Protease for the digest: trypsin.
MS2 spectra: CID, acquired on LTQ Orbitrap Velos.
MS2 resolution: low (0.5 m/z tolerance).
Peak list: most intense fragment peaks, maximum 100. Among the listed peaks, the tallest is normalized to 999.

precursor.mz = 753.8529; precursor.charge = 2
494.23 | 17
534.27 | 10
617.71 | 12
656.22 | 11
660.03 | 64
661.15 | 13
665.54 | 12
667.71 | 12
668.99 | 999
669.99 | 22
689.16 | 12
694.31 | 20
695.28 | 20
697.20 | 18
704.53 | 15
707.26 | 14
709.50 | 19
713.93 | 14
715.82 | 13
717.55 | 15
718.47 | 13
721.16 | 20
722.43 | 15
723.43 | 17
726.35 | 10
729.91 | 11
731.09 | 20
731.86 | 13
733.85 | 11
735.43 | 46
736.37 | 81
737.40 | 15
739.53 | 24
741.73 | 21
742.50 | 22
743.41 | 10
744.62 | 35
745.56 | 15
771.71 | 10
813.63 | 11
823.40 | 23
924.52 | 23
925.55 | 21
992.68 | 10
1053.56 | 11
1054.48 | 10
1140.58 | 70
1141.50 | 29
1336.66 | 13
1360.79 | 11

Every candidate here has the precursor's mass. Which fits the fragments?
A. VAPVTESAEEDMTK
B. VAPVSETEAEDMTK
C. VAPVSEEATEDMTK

Choice B (VAPVSETEAEDMTK). Matched b and y ions per candidate: 7 for A, 11 for B and 8 for C.

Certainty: firm
Fragment matches:
m/z 660.03: y12-H2O^2
m/z 668.99: y12^2
m/z 823.40: y7
m/z 924.52: y8
m/z 1140.58: y10
m/z 1141.50: y10+i